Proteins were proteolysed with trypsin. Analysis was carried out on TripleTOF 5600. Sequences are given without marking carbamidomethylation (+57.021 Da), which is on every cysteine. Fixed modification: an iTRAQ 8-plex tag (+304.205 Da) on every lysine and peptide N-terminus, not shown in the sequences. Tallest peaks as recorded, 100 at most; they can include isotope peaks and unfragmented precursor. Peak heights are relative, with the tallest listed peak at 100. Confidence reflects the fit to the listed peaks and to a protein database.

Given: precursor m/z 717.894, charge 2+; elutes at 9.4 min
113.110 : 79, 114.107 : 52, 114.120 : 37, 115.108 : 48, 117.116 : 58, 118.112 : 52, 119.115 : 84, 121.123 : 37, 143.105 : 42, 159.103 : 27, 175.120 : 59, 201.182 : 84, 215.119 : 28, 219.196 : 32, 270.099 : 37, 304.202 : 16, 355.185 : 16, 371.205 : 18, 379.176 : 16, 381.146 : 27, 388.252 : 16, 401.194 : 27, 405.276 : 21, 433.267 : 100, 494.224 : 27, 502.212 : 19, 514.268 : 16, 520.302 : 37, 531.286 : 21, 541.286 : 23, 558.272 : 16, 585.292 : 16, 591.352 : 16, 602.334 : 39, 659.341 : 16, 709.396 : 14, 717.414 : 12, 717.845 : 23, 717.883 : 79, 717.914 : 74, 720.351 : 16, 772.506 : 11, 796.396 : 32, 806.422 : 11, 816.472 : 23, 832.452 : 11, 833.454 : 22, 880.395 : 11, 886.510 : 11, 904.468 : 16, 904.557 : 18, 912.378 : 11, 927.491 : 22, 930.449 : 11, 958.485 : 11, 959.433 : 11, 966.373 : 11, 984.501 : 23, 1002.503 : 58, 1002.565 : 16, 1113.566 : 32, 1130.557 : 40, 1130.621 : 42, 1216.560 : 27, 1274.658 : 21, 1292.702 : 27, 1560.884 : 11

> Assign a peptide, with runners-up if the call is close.
QGETLALNER
P(correct): 98%
Alternative assignments: none in contention

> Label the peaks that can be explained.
[(113.110, "reporter"), (114.107, "reporter"), (114.120, "reporter"), (115.108, "reporter"), (117.116, "reporter"), (118.112, "reporter"), (119.115, "reporter"), (175.120, "y1"), (405.276, "a1"), (433.267, "b1"), (514.268, "y4-NH3"), (531.286, "y4"), (585.292, "y5-NH3"), (591.352, "a3"), (602.334, "y5"), (709.396, "p-NH3 2+"), (816.472, "y7"), (833.454, "b5"), (886.510, "b6-H2O"), (927.491, "y8-H2O"), (984.501, "y9-H2O"), (1002.503, "y9")]

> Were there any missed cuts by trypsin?
No missed sites.

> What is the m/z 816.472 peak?
The peak at m/z 816.472 comes from y7, that is, the last 7 residues (TLALNER), charge 1+.